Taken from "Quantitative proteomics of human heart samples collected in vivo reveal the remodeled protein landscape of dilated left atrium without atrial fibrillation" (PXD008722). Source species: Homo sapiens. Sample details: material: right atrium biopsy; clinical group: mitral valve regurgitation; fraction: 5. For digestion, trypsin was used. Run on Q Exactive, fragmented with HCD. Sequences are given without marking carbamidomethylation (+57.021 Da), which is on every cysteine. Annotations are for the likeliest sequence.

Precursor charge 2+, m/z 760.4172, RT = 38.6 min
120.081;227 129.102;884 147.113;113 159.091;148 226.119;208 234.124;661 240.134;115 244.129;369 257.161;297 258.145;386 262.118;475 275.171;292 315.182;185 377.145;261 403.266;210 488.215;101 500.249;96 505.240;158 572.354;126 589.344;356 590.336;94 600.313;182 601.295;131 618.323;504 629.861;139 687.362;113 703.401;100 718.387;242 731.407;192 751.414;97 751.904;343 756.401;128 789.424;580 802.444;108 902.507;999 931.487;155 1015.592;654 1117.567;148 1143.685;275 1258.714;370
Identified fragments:
ion	m/z
y1 +K	147.11
y2 +Q	275.17
y3 +K	403.27
y4 +W	589.34
y5 +E	718.39
y6 +A	789.42
y7 +L	902.51
y8 +I	1015.59
y9 +K	1143.69
y10 +D	1258.71
y10++	629.86
y11++ +F	703.40
b2 +NF	262.12
b3 +D	377.15
b4 +K	505.24
b5 +I	618.32
b6 +L	731.41
b7 +A	802.44
b8 +E	931.49
b9 +W	1117.57
b11++ +KQ	687.36
y1-H2O	129.10
y2-H2O	257.16
y2-NH3	258.15
b4-NH3	488.22
b5-H2O	600.31
b5-NH3	601.30
a2	234.12
p-H2O++	751.41
p-NH3++	751.90
int(DK)	244.13
int(WK)	315.18
int(LAEW)	500.25
Imm-F	120.08
Imm-W	159.09
Top candidate: NFDKILAEWKQK
Conf.: 0.99
Modifications: none
Calculated mass: 1518.8195 Da
Cleavages seen: 11 of 11
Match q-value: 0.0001
Neutral mass: 1518.820 Da
Residues the ladder does not order: none